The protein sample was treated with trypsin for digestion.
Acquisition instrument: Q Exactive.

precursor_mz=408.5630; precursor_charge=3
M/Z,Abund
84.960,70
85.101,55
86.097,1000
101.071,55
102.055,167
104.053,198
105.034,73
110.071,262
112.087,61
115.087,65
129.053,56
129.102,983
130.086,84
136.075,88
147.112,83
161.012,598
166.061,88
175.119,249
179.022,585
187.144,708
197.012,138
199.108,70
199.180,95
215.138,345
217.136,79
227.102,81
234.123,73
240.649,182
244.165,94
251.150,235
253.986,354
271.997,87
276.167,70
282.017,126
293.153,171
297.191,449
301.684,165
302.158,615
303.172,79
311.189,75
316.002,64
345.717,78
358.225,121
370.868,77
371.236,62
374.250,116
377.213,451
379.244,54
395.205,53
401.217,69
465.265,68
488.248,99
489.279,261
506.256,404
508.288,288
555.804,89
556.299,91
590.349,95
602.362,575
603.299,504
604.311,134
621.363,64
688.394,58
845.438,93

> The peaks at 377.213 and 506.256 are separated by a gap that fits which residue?
The spacing comes out at 129.043. That corresponds to glutamate (E), residue mass 129.043.

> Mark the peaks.
imm(L/I) 86.097 | y5(2+) 302.158 | y3 377.213 | y4 506.256 | b4 508.288 | imm(H) 110.071 | y1 175.119 | b2 251.150 | y5-H2O(2+) 293.153 | imm(E) 102.055 | y4-H2O 488.248 | y7 845.438 | y9(3+) 370.868 | b5(2+) 311.189 | y2 276.167 | imm(R-NH3) 112.087 | b3 379.244 | int HKE 395.205

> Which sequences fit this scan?
LHKEIPETTR (99%)